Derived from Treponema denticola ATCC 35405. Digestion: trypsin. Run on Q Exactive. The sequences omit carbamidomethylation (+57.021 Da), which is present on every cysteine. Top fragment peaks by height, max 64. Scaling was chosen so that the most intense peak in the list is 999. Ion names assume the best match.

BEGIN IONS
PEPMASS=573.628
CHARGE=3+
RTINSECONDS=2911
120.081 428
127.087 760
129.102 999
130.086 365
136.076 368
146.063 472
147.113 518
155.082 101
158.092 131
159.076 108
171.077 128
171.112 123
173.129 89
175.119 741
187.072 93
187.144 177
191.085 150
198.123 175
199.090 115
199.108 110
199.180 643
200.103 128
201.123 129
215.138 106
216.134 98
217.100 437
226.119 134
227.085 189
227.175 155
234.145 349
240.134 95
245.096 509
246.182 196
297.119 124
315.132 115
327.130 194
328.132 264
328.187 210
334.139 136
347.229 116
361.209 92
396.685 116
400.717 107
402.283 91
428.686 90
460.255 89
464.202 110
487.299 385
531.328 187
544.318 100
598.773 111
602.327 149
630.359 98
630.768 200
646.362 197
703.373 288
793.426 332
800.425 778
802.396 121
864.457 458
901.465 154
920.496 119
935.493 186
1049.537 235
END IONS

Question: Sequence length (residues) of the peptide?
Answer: 15 residues long.

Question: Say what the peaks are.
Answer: [(175.119, "y1+"), (402.283, "y3+"), (531.328, "y4+"), (793.426, "y6+"), (864.457, "y7+"), (935.493, "y8+"), (1049.537, "y9+"), (227.175, "b2+"), (158.092, "y1-NH3+"), (199.180, "a2+"), (315.132, "int(DAQ)"), (334.139, "int(AFD)"), (120.081, "F immonium")]

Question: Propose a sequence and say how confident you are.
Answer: IIEDAQNAAFDEVKR (0.99)